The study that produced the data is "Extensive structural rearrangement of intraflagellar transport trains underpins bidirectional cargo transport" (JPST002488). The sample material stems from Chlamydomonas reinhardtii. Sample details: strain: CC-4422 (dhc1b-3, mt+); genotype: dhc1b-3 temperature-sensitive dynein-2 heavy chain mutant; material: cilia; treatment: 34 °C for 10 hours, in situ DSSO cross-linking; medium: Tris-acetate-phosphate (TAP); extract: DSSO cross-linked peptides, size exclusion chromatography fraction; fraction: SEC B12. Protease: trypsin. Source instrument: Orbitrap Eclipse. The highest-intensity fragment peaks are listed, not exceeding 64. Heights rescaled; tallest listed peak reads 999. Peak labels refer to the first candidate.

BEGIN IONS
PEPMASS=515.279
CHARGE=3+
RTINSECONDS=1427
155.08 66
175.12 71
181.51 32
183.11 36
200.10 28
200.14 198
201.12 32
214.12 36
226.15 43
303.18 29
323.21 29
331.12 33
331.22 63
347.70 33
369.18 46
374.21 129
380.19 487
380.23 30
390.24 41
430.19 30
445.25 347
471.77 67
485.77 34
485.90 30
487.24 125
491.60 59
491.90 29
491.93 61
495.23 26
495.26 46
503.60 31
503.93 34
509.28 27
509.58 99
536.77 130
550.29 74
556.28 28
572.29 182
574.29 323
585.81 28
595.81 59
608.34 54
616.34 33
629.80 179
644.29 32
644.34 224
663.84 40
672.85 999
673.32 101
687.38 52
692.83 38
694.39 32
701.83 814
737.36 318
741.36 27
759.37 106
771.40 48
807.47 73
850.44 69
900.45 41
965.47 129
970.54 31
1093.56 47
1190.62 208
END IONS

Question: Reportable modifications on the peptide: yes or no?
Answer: No, nothing to report.

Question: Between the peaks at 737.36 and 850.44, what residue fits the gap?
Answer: Delta = 113.08; match: leucine or isoleucine (L/I) (residue mass 113.08).

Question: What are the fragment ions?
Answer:
- 175.12: y1+ +R
- 303.18: y2+ +Q
- 374.21: y3+ +A
- 445.25: y4+ +A
- 574.29: y5+ +E
- 737.36: y6+ +Y
- 369.18: y6++
- 850.44: y7+ +I
- 965.47: y8+ +D
- 1093.56: y9+ +K
- 1190.62: y10+ +P
- 595.81: y10++
- 644.34: y11++ +P
- 672.85: y12++ +G
- 491.60: y13+++ +K
- 200.14: b2+ +AK
- 694.39: b7+
- 347.70: b7++
- 807.47: b8+ +I
- 970.54: b9+ +Y
- 485.77: b9++
- 550.29: b10++ +E
- 585.81: b11++ +A
- 556.28: y5-H2O+
- 663.84: y12-H2O++
- 183.11: b2-NH3+
- 509.28: prec-H2O+++
- 155.08: internal GP
- 200.10: internal AQ
- 226.15: internal PK
- 323.21: internal PPK
- 380.23: internal KGPP
- 491.93: y13+++ 13C

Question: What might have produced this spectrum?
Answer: AKGPPKDIYEAAQR (99%)